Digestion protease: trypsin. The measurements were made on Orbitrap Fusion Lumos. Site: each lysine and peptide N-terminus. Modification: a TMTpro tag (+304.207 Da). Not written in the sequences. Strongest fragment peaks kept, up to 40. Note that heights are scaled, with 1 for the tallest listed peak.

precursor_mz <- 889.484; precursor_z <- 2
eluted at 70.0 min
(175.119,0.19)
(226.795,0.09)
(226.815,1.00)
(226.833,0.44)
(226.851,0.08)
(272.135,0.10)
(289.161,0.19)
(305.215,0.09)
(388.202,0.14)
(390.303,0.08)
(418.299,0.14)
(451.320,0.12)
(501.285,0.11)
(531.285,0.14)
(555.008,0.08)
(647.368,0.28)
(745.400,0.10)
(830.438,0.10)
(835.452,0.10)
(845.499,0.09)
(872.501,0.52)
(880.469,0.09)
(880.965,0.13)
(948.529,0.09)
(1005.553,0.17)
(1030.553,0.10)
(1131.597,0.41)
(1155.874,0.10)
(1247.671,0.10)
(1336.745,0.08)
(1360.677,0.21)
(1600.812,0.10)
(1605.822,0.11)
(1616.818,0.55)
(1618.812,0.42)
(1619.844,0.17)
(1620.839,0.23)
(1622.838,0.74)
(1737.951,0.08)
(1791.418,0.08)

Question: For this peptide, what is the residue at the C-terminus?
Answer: Arginine, written R.

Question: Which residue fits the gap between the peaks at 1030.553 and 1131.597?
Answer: The step is 101.044; threonine (T) has residue mass 101.048 and matches it.

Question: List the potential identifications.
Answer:
1) LNDTSIGIELENR (99%)

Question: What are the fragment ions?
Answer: y1 175.12, y2-NH3 272.14, y2 289.16, cleaved tag 305.22, a1 390.30, b1 418.30, y4 531.29, b3 647.37, y7 830.44, b5 835.45, precursor-H2O^2+ 880.47, precursor-NH3^2+ 880.97, b6 948.53, b7 1005.55, y9 1030.55, y10 1131.60, b9 1247.67, y12 1360.68